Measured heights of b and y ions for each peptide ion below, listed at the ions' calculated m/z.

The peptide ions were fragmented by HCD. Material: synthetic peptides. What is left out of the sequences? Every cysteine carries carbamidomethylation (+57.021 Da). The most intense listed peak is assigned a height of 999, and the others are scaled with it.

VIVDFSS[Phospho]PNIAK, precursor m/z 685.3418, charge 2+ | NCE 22
147.113 100 y1
213.160 839 b2
218.150 150 y2
312.228 190 b3
427.255 130 b4
472.218 50 y8^2
542.330 150 y5
574.324 150 b5
579.266 579 y10^2
635.808 350 y11^2
709.328 120 y6
796.360 330 y7
943.428 250 y8
1058.455 639 y9
1152.534 90 b10
1157.524 999 y10
1223.571 40 b11

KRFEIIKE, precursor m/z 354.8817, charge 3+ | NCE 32
148.060 999 y1
276.155 749 y2
337.703 71 b5^2
389.239 178 y3
561.314 607 b4
674.398 285 b5
787.482 107 b6

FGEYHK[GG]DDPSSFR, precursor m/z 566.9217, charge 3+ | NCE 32
175.119 60 y1
205.097 130 b2
297.156 190 y5^2
322.187 30 y2
334.140 50 b3
409.219 100 y3
496.251 220 y4
497.203 10 b4
533.252 20 y8^2
553.731 70 b8^2
593.304 999 y5
601.781 180 y9^2
634.262 50 b5
683.313 110 y10^2
708.331 90 y6
747.834 140 y11^2
776.345 420 y12^2
823.358 120 y7
876.400 10 b6
991.427 20 b7
1065.496 110 y8
1106.454 50 b8
1202.555 10 y9